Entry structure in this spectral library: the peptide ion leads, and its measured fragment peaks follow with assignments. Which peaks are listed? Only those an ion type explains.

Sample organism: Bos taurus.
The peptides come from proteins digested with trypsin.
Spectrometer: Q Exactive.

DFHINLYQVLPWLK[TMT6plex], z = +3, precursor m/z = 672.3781
(101.071, 20) (imm. Q),
(110.071, 44) (imm. H),
(120.081, 22) (imm. F),
(136.075, 90) (imm. Y),
(159.091, 19) (imm. W),
(200.139, 5) (int IN-CO),
(223.155, 3) (int HI-CO),
(228.134, 5) (int IN),
(230.170, 35) (cleaved tag),
(251.149, 4) (int HI),
(256.144, 25) (int PW-CO),
(284.139, 30) (int PW),
(292.128, 8) (int YQ),
(329.708, 4) (y3-NH3^2),
(376.275, 79) (y1),
(382.150, 9) (b3-H2O),
(386.748, 20) (y4^2),
(397.223, 3) (int LPW),
(400.161, 55) (b3),
(452.220, 3) (b7^2),
(478.277, 4) (int HINL),
(485.250, 4) (a4),
(489.359, 71) (y2),
(513.245, 23) (b4),
(516.251, 3) (b8^2),
(599.293, 3) (a5),
(627.287, 32) (b5),
(675.439, 36) (y3),
(712.375, 8) (a6),
(740.371, 49) (b6),
(772.490, 100) (y4),
(875.438, 6) (a7),
(885.579, 4) (y5),
(886.410, 3) (b7-NH3),
(903.434, 23) (b7),
(1014.469, 3) (b8-NH3),
(1031.493, 27) (b8),
(1130.564, 12) (b9)
Probability: 99%

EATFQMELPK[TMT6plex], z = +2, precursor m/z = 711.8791
(101.071, 10) (imm. Q),
(102.055, 8) (a1),
(120.081, 50) (imm. F),
(173.092, 8) (a2),
(183.076, 10) (b2-H2O),
(201.087, 12) (b2),
(221.128, 13) (int TF-CO),
(230.170, 59) (cleaved tag),
(243.080, 3) (int ME-H2O),
(249.123, 7) (int TF),
(260.106, 4) (int QM),
(261.090, 5) (int ME),
(276.134, 14) (int FQ),
(284.124, 15) (b3-H2O),
(302.133, 7) (b3),
(376.275, 32) (y1),
(377.182, 5) (int TFQ),
(389.148, 4) (int QME),
(431.192, 4) (b4-H2O),
(473.328, 100) (y2),
(586.413, 15) (y3),
(697.449, 4) (y4-H2O),
(715.455, 13) (y4),
(846.495, 15) (y5),
(957.529, 4) (y6-NH3),
(974.556, 4) (y6)
Probability: 99%